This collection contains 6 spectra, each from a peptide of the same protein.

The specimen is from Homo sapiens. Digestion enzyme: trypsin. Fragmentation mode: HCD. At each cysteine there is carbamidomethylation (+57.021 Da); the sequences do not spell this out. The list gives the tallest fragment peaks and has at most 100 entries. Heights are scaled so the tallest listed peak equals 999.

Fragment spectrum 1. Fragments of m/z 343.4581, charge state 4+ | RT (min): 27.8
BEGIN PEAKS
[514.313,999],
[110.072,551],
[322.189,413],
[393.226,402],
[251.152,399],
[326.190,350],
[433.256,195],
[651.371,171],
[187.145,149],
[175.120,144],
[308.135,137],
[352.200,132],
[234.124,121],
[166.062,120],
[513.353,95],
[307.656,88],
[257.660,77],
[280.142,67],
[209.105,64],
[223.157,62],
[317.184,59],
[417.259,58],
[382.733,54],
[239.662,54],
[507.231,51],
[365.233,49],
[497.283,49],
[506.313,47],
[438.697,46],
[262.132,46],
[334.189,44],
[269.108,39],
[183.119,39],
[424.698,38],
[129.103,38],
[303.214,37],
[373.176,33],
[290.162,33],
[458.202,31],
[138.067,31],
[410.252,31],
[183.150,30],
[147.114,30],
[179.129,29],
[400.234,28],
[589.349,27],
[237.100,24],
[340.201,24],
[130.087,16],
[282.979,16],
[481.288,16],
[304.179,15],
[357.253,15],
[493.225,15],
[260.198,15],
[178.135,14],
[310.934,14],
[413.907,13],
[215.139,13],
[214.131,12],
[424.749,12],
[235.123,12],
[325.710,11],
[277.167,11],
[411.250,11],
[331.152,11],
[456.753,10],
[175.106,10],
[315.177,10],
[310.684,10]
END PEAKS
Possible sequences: {"IHAAITLHPNKR": "99%"}
Interpreted peaks: 175.120 is y1, 303.214 is y2, 417.259 is y3, 514.313 is y4, 257.660 is y4++, 651.371 is y5, 326.190 is y5++, 382.733 is y6++, 433.256 is y7++, 251.152 is b2, 322.189 is b3, 393.226 is b4, 506.313 is b5, 400.234 is y3-NH3, 497.283 is y4-NH3, 481.288 is y8-NH3++, 589.349 is b6-H2O, 223.157 is a2, 365.233 is a4, 187.145 is internal IT-CO, 209.105 is internal HA, 215.139 is internal IT, 235.123 is internal HP, 280.142 is internal HAA, 334.189 is internal TLH-H2O, 340.201 is internal PNK, 352.200 is internal TLH, 110.072 is H immonium

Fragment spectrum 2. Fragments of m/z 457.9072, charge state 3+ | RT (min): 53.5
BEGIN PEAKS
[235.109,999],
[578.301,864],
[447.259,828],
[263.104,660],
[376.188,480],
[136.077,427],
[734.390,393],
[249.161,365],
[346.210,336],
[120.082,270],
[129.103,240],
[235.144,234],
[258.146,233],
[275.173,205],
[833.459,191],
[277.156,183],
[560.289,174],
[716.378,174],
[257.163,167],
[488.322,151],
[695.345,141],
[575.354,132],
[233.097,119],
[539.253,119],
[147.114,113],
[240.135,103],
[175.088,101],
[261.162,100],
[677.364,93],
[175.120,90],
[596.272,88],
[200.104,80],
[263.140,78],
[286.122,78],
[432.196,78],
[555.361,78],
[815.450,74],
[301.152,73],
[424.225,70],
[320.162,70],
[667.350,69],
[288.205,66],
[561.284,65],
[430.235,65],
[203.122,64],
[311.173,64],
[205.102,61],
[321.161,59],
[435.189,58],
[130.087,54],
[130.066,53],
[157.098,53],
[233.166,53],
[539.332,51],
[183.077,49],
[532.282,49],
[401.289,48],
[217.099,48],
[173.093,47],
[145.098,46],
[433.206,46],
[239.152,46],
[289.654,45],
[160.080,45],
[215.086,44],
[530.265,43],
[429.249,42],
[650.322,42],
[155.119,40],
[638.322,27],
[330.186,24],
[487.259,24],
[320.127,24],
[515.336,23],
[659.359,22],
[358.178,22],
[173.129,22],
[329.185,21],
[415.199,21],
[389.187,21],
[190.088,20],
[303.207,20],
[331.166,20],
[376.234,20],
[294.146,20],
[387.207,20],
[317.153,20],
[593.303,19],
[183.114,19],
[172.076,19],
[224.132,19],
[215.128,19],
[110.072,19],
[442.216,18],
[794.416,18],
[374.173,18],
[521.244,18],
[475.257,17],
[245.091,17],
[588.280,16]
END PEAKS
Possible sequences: {"DFLYVGVMTAQK": "99%"}
Interpreted peaks: 147.114 is y1, 275.173 is y2, 346.210 is y3, 447.259 is y4, 224.132 is y4++, 578.301 is y5, 289.654 is y5++, 677.364 is y6, 734.390 is y7, 833.459 is y8, 263.104 is b2, 376.188 is b3, 539.253 is b4, 638.322 is b5, 695.345 is b6, 794.416 is b7, 129.103 is y1-H2O, 130.087 is y1-NH3, 257.163 is y2-H2O, 258.146 is y2-NH3, 329.185 is y3-NH3, 429.249 is y4-H2O, 430.235 is y4-NH3, 215.128 is y4-H2O++, 560.289 is y5-H2O, 659.359 is y6-H2O, 330.186 is y6-H2O++, 716.378 is y7-H2O, 815.450 is y8-H2O, 245.091 is b2-H2O, 358.178 is b3-H2O, 521.244 is b4-H2O, 235.109 is a2, 667.350 is a6, 145.098 is internal TA-CO, 157.098 is internal VG, 173.093 is internal TA, 200.104 is internal AQ, 205.102 is internal MT-CO, 215.086 is internal MT-H2O, 233.097 is internal MT, 233.166 is internal FL-CO, 235.144 is internal YV-CO, 249.161 is internal LY-CO, 261.162 is internal FL, 263.140 is internal YV, 277.156 is internal LY, 301.152 is internal TAQ, 320.162 is internal YVG, 387.207 is internal VGVM, 389.187 is internal GVMT, 424.225 is internal FLY, 432.196 is internal MTAQ, 120.082 is F immonium, 136.077 is Y immonium

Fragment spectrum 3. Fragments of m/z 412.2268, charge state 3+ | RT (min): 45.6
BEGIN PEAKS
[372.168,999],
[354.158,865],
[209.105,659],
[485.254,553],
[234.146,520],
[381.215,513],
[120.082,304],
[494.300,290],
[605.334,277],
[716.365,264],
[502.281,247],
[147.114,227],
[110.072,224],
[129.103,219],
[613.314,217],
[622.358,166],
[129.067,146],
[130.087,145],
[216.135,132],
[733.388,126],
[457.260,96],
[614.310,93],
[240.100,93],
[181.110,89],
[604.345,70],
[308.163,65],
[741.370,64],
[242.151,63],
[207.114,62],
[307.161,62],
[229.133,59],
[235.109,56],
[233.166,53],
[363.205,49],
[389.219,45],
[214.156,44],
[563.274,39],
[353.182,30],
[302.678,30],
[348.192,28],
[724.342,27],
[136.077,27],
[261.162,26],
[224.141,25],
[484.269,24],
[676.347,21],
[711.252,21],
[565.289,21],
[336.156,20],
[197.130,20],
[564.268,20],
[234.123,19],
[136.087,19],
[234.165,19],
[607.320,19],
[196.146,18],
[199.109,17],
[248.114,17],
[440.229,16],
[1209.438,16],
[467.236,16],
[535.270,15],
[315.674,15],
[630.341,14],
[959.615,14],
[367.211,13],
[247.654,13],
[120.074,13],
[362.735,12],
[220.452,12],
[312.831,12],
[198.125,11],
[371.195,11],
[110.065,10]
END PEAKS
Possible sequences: {"HAYLQQLFSK": "99%"}
Interpreted peaks: 147.114 is y1, 234.146 is y2, 381.215 is y3, 494.300 is y4, 247.654 is y4++, 622.358 is y5, 209.105 is b2, 372.168 is b3, 485.254 is b4, 613.314 is b5, 307.161 is b5++, 741.370 is b6, 129.103 is y1-H2O, 130.087 is y1-NH3, 216.135 is y2-H2O, 363.205 is y3-H2O, 604.345 is y5-H2O, 605.334 is y5-NH3, 302.678 is y5-H2O++, 733.388 is y6-NH3, 354.158 is b3-H2O, 234.123 is b4-H2O++, 724.342 is b6-NH3, 181.110 is a2, 457.260 is a4, 207.114 is internal AY-CO, 214.156 is internal LQ-CO, 233.166 is internal LF-CO, 235.109 is internal AY, 242.151 is internal LQ, 261.162 is internal LF, 348.192 is internal AYL, 389.219 is internal QLF, 110.072 is H immonium, 120.082 is F immonium, 136.077 is Y immonium

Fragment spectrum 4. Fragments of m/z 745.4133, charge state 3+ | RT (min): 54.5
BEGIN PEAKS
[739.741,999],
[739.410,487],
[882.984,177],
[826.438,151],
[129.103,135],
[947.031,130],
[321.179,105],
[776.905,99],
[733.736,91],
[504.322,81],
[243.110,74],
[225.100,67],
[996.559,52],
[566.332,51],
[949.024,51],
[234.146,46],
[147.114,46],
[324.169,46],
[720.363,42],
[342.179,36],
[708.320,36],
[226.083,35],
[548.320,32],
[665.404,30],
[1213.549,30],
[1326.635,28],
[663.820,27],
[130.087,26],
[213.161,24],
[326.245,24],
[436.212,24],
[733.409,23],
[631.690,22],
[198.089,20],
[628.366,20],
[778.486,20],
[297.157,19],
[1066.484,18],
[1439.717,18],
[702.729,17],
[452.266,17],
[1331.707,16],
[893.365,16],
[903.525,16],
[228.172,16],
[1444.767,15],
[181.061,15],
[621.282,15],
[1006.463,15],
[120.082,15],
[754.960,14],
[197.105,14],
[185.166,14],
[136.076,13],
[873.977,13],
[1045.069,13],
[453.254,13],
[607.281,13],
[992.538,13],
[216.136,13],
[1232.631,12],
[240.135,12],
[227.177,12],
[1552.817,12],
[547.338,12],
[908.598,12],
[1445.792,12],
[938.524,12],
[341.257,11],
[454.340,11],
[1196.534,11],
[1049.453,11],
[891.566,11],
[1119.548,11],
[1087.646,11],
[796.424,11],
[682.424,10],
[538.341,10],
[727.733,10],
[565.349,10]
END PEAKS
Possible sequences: {"QNVKLVIILFSRDSGQDSSK": "99%"}
Interpreted peaks: 147.114 is y1, 234.146 is y2, 321.179 is y3, 621.282 is y6, 708.320 is y7, 1066.484 is y10, 1213.549 is y11, 607.281 is y11++, 1326.635 is y12, 663.820 is y12++, 1439.717 is y13, 720.363 is y13++, 1552.817 is y14, 776.905 is y14++, 826.438 is y15++, 882.984 is y16++, 947.031 is y17++, 631.690 is y17+++, 996.559 is y18++, 702.729 is y19+++, 243.110 is b2, 342.179 is b3, 682.424 is b6, 908.598 is b8, 129.103 is y1-H2O, 130.087 is y1-NH3, 216.136 is y2-H2O, 1049.453 is y10-NH3, 1196.534 is y11-NH3, 873.977 is y16-H2O++, 938.524 is y17-NH3++, 1045.069 is y19-NH3++, 225.100 is b2-H2O, 226.083 is b2-NH3, 324.169 is b3-H2O, 452.266 is b4-H2O, 565.349 is b5-H2O, 566.332 is b5-NH3, 665.404 is b6-NH3, 778.486 is b7-NH3, 891.566 is b8-NH3, 754.960 is b13-H2O++, 949.024 is b17-NH3++, 992.538 is b18-NH3++, 739.410 is parent-H2O+++, 739.741 is parent-NH3+++, 185.166 is internal LV-CO, 213.161 is internal LV, 227.177 is internal II, 228.172 is internal VK, 326.245 is internal LVI, 341.257 is internal VKL, 454.340 is internal KLVI, 120.082 is F immonium

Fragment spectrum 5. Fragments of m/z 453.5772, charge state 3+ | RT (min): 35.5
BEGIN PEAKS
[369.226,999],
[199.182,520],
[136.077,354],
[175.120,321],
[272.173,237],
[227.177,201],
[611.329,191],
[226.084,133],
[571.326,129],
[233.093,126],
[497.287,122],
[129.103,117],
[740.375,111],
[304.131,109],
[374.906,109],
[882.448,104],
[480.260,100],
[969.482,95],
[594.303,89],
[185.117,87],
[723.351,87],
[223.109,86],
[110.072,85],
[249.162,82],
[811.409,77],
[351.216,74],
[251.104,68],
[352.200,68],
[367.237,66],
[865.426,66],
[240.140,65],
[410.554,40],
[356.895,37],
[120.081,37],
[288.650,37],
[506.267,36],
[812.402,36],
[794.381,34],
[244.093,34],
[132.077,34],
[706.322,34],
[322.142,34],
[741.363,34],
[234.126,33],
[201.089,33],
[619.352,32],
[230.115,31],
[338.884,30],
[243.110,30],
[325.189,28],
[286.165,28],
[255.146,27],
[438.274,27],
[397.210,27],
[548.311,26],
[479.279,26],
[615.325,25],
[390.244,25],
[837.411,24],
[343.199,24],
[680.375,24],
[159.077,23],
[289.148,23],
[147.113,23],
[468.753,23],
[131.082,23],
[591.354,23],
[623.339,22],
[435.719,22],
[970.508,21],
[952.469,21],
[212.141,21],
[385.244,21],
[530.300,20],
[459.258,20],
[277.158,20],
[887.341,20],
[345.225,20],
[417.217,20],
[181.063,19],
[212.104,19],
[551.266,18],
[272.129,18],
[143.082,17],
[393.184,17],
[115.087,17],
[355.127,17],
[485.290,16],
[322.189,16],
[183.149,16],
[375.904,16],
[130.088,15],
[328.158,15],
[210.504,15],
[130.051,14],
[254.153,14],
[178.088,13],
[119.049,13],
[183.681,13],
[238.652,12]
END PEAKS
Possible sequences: {"LLYSAAENQPPR": "99%"}
Interpreted peaks: 175.120 is y1, 272.173 is y2, 369.226 is y3, 185.117 is y3++, 497.287 is y4, 611.329 is y5, 740.375 is y6, 811.409 is y7, 882.448 is y8, 969.482 is y9, 227.177 is b2, 390.244 is b3, 548.311 is b5, 619.352 is b6, 255.146 is y2-NH3, 351.216 is y3-H2O, 352.200 is y3-NH3, 479.279 is y4-H2O, 480.260 is y4-NH3, 594.303 is y5-NH3, 723.351 is y6-NH3, 794.381 is y7-NH3, 865.426 is y8-NH3, 530.300 is b5-H2O, 199.182 is a2, 591.354 is a6, 115.087 is internal AA-CO, 131.082 is internal SA-CO, 143.082 is internal AA, 159.077 is internal SA, 201.089 is internal AE, 212.104 is internal SAA-H2O, 223.109 is internal YS-CO, 226.084 is internal EN-H2O, 230.115 is internal SAA, 233.093 is internal YS-H2O, 243.110 is internal NQ, 244.093 is internal EN, 249.162 is internal LY-CO, 251.104 is internal YS, 277.158 is internal LY, 304.131 is internal YSA-H2O, 322.142 is internal YSA, 136.077 is Y immonium

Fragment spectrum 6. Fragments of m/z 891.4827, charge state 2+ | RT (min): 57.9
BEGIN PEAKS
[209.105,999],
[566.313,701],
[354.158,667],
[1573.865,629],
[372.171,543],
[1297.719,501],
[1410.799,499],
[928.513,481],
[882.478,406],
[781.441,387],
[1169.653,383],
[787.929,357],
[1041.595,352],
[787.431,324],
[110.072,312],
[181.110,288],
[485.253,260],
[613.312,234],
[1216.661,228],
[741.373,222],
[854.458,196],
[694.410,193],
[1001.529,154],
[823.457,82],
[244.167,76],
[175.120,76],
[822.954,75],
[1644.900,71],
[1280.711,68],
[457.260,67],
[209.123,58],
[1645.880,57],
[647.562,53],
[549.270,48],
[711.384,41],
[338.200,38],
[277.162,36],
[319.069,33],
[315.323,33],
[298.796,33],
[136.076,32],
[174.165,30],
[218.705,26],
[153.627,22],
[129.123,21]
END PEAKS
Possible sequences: {"HAYLQQLFSKPFFR": "99%"}
Interpreted peaks: 175.120 is y1, 566.313 is y4, 694.410 is y5, 781.441 is y6, 928.513 is y7, 1041.595 is y8, 1169.653 is y9, 1297.719 is y10, 1410.799 is y11, 1573.865 is y12, 787.431 is y12++, 1644.900 is y13, 822.954 is y13++, 209.105 is b2, 372.171 is b3, 485.253 is b4, 613.312 is b5, 741.373 is b6, 854.458 is b7, 1001.529 is b8, 1216.661 is b10, 354.158 is b3-H2O, 181.110 is a2, 457.260 is a4, 882.478 is parent-H2O++, 110.072 is H immonium, 136.076 is Y immonium, 787.929 is y12++ iso1, 823.457 is y13++ iso1

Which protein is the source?
Chondroitin sulfate synthase 3 (CHSY3, Q70JA7).

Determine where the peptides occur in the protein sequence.
DFLYVGVMTAQK (171-182), IHAAITLHPNKR (387-398), LLYSAAENQPPR (473-484), HAYLQQLFSK (560-569), HAYLQQLFSKPFFR (560-573), QNVKLVIILFSRDSGQDSSK (650-669).

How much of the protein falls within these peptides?
Of 882 residues, they cover 70 (8%).